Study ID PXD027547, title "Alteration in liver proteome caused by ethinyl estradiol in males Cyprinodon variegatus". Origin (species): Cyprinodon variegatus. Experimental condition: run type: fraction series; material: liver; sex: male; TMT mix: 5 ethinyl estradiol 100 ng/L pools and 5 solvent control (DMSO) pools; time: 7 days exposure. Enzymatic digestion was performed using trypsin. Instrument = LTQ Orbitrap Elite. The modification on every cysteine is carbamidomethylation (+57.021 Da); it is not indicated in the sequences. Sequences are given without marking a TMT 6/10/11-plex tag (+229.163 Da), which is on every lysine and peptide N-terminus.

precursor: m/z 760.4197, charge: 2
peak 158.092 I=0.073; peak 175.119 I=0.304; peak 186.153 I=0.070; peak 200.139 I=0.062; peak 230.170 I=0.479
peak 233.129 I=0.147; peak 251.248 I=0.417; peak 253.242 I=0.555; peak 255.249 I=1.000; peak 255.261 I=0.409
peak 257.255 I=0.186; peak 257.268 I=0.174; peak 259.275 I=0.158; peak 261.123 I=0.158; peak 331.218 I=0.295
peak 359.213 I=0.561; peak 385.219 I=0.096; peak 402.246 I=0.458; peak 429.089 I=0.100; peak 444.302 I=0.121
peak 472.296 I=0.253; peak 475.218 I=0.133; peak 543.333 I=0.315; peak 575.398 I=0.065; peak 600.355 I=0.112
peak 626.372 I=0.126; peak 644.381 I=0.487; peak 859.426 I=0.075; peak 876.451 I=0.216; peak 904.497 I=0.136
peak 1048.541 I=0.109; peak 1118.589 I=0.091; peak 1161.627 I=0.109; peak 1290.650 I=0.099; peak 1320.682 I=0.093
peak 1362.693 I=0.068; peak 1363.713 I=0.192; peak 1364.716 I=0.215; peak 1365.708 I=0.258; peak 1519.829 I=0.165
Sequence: EIATPYVDNLR 0.99
Mods: only the fixed ones
Calculated monoisotopic mass: 1518.8245 Da
Precursor mass error: +0.2 ppm
From protein: Apolipoprotein A-I-like (A0A3Q2G1M8)
Taxon: Cyprinodon variegatus
Observed mass: 1518.825 Da
Order taken from the database: P5-Y6, V7-D8, N9-L10
Fragment annotation:
359.21,b1
644.38,b4
230.17,whole tag
402.25,y3
543.33,b3
175.12,y1
331.22,a1
472.30,b2
876.45,y7
1519.83,parent
261.12,int. PY
233.13,int. PY-28
904.50,b6
475.22,int. PYVD
626.37,b4-18
444.30,a2
1161.63,y10
1048.54,y9
385.22,y3-17
1118.59,b8
859.43,y7-17
158.09,y1-17